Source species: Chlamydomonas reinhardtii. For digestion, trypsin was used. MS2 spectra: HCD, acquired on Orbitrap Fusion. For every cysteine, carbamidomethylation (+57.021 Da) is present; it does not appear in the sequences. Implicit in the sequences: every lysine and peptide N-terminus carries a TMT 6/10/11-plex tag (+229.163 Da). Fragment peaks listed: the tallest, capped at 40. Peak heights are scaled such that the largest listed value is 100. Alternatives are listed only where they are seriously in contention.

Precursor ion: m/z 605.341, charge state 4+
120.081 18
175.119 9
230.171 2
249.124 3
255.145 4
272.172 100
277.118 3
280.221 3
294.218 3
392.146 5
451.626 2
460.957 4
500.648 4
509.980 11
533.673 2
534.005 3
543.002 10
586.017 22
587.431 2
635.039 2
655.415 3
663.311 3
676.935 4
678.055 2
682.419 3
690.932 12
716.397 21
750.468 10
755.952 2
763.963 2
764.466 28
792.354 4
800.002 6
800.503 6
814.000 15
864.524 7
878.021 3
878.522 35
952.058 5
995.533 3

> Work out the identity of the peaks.
y(1) 175.119, y(2) 272.172, y(5) 663.311, y(6) 792.354, b(1) 587.431, b(1)²⁺ 294.218, b(8)²⁺ 655.415, b(9)²⁺ 690.932, b(9)³⁺ 460.957, b(10)²⁺ 764.466, b(10)³⁺ 509.980, b(11)²⁺ 814.000, b(11)³⁺ 543.002, b(12)²⁺ 878.522, b(12)³⁺ 586.017, b(13)²⁺ 952.058, b(13)³⁺ 635.039, b(14)³⁺ 678.055, b(15)³⁺ 716.397, y(2)-NH3 255.145, b(9)-NH3²⁺ 682.419, b(10)-NH3²⁺ 755.952, int(EF-CO) 249.124, int(EF) 277.118, int(FED) 392.146, F immonium 120.081, cleaved tag 230.171

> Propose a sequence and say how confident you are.
#1 KPARPPGFAFVEFEDPR, probability 0.99

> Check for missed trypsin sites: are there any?
The peptide contains none.